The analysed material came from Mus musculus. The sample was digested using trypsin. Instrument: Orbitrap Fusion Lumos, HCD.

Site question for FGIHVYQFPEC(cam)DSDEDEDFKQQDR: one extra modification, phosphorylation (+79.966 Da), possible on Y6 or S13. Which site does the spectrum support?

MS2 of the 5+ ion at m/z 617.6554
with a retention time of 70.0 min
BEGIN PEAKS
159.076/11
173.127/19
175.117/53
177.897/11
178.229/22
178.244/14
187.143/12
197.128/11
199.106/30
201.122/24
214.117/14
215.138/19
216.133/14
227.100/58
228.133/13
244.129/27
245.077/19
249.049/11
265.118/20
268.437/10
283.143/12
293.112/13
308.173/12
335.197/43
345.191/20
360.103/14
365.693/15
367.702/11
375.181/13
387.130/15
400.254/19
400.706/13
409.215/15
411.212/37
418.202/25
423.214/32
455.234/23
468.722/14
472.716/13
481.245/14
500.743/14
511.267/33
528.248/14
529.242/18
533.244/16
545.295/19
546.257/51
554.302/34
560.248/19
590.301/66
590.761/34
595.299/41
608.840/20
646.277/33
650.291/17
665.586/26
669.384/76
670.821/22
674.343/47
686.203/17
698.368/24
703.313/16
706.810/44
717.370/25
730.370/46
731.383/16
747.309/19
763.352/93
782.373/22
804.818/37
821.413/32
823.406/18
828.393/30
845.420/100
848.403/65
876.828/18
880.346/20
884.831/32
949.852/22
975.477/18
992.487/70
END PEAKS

On the basis of b7++ at 423.214, b7 at 845.420 and b8 at 992.487, the site that fits is S13, not Y6. The modification resides on S13; written in full, FGIHVYQFPEC(cam)DS(ph)DEDEDFKQQDR.

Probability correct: 0.99
Labelled peaks:
175.12  y1
265.12  y4-NH3++
387.13  int(PEC(cam))
411.21  y6++
418.20  y3
423.21  b7++
455.23  b4
468.72  y7++
528.25  y4-H2O
533.24  y8++
546.26  y4
554.30  b5
590.76  y9++
646.28  y10-H2O++
674.34  y5
717.37  b6
747.31  y12-H3PO4++
804.82  y13-H3PO4++
821.41  y6
828.39  b7-NH3
845.42  b7
884.83  y14-H3PO4++
992.49  b8